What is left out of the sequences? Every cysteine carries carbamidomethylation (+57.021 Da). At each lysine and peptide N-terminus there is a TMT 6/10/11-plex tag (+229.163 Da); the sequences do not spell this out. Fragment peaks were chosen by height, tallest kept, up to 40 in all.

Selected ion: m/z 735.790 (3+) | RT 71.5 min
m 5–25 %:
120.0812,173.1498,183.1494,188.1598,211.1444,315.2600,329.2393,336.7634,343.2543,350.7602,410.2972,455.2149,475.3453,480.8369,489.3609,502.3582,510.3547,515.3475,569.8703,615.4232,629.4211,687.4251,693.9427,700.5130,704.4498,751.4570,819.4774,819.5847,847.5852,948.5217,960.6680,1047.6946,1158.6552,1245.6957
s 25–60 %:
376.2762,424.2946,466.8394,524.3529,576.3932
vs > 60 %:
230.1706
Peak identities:
376.2762	y1
475.3453	y2
576.3932	y3
704.4498	y4
819.4774	y5
948.5217	y6
1158.6552	y8
1245.6957	y9
343.2543	b1
700.5130	b2
350.7602	b2(2+)
847.5852	b3
424.2946	b3(2+)
960.6680	b4
480.8369	b4(2+)
1047.6946	b5
524.3529	b5(2+)
629.4211	b7(2+)
693.9427	b8(2+)
751.4570	b9(2+)
687.4251	y4-NH3
515.3475	b5-H2O(2+)
315.2600	a1
819.5847	a3
183.1494	PL-CO internal
211.1444	PL internal
455.2149	PLED internal
120.0812	imm(F)
230.1706	tag ion
Candidate: LKFISPLEDQTVK
Match confidence: firm
Also possible: n/a
Mods: only the fixed ones | Formula: C94[13C]12H176N19[15N]3O27 | Matched intensity: 82% | Bond coverage: 11 of 12 | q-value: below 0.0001 | Neutral mass: 2204.348 Da

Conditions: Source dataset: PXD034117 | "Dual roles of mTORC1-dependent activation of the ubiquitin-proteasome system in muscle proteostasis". The sample originates from Mus musculus. The sample: material: skeletal muscle. enzyme=trypsin. Instrument used: Q Exactive HF.